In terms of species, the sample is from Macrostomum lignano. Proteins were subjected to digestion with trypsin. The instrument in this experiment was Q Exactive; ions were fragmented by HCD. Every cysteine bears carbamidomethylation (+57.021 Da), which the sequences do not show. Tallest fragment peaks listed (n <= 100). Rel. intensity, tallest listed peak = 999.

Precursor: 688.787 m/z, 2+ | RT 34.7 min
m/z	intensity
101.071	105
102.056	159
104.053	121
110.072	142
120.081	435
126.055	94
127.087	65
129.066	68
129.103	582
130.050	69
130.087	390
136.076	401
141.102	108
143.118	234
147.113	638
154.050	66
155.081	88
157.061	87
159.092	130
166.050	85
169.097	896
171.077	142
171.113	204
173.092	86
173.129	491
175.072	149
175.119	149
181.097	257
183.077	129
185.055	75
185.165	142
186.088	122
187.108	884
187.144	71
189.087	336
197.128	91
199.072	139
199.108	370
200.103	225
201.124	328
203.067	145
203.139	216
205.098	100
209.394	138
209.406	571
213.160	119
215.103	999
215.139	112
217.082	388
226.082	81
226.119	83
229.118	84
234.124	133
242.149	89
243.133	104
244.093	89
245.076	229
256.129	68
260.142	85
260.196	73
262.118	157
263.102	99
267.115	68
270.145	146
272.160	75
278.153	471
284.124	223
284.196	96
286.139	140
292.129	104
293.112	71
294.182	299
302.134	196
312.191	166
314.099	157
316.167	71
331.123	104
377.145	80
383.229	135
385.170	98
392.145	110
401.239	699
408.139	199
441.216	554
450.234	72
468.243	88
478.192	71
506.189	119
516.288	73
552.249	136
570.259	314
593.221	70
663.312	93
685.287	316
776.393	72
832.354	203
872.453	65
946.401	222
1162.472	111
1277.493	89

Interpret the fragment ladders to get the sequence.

Precursor m/z = 688.787, charge = 2+, neutral mass = 1375.559 Da.

Take water plus a proton (19.018) as the start and read the y series from the C-terminus:
y1 147.113: +128.095 = K
y2 278.153: +131.040 = M
y3 441.216: +163.063 = Y
y4 570.259: +129.043 = E
y5 685.287: +115.028 = D
y6 832.354: +147.067 = F
y7 946.401: +114.047 = N
y9 1162.472: +216.071 = tentatively D + T, or E + S, order unknown
y10 1277.493: +115.021 = D
Step from the last y ion to MH+: 99.07 = V

b-ion ladder, read starting at the N-terminus, from a single proton (1.007):
b2 215.103: +214.096 = tentatively D + V, order unknown
b3 302.134: +87.031 = S

Joining the ladders at b 302.134 and y 946.401: 129.04 = E

The peptide assignment is VDSENFDEYMK, for which the calculated mass is 1375.560 Da.

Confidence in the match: confident, 99%
Identified fragments:
| m/z | ion |
|---|---|
| 102.056 | immonium E |
| 104.053 | immonium M |
| 120.081 | immonium F |
| 129.103 | y1-H2O |
| 130.087 | y1-NH3 |
| 136.076 | immonium Y |
| 147.113 | y1 |
| 187.108 | a2 |
| 215.103 | b2 |
| 260.142 | y2-H2O |
| 278.153 | y2 |
| 284.124 | b3-H2O |
| 302.134 | b3 |
| 331.123 | internal SEN |
| 377.145 | internal NFD |
| 392.145 | internal FDE |
| 408.139 | internal DEY |
| 441.216 | y3 |
| 478.192 | internal SENF |
| 506.189 | internal ENFD |
| 552.249 | y4-H2O |
| 570.259 | y4 |
| 685.287 | y5 |
| 832.354 | y6 |
| 946.401 | y7 |
| 1162.472 | y9 |
| 1277.493 | y10 |